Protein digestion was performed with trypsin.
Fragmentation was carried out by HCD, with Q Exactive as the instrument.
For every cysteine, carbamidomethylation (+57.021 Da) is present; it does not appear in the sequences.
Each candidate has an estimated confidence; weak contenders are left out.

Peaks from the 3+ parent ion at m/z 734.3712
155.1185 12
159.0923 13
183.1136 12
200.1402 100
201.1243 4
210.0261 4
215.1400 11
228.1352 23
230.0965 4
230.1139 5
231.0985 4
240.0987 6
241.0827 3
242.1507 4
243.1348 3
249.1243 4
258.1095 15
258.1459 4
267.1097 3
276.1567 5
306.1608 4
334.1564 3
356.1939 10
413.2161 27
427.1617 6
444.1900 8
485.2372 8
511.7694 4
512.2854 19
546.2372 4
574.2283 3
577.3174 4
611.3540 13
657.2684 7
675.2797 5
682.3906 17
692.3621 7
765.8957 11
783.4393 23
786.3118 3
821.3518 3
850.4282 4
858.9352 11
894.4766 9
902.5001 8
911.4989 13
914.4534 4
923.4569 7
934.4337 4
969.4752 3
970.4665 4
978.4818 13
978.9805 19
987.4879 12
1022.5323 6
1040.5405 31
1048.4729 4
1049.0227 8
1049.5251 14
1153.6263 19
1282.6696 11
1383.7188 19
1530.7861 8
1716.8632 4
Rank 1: NIQEWFTEIEQTAVVHEK
Estimated confidence: 99%
Other contenders: none in contention
Mods: none
Formula: C99H149N25O32
Mass error: +5.3 ppm
Intensity explained: 83%
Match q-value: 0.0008
Measured neutral mass: 2200.092 Da
Stretches of unproven order: N1-I2, E17-K18
Fragment ions: {"Imm-W": 159.09, "a2": 200.14, "internal EI-CO": 215.14, "b2": 228.14, "internal QT": 230.11, "internal TE": 231.10, "internal QE-H2O": 240.10, "internal IQ": 242.15, "internal EI": 243.13, "internal FT": 249.12, "internal QE": 258.11, "y2-H2O": 258.15, "internal HE": 267.11, "y2": 276.16, "internal WF-CO": 306.16, "internal WF": 334.16, "b3": 356.19, "y3": 413.22, "internal QEW": 444.19, "b4": 485.24, "y9-H2O++": 511.77, "y4": 512.29, "y10++": 577.32, "y5": 611.35, "y6": 682.39, "y12++": 692.36, "y13++": 765.90, "y7": 783.44, "y14-NH3++": 850.43, "y14++": 858.94, "y8-NH3": 894.48, "y8": 911.50, "y15-H2O++": 914.45, "y15++": 923.46, "y16-H2O++": 978.48, "y16-NH3++": 978.98, "y16++": 987.49, "y9-H2O": 1022.53, "y9": 1040.54, "b8": 1048.47, "y10": 1153.63, "y11": 1282.67, "y12": 1383.72, "y13": 1530.79, "y14": 1716.86}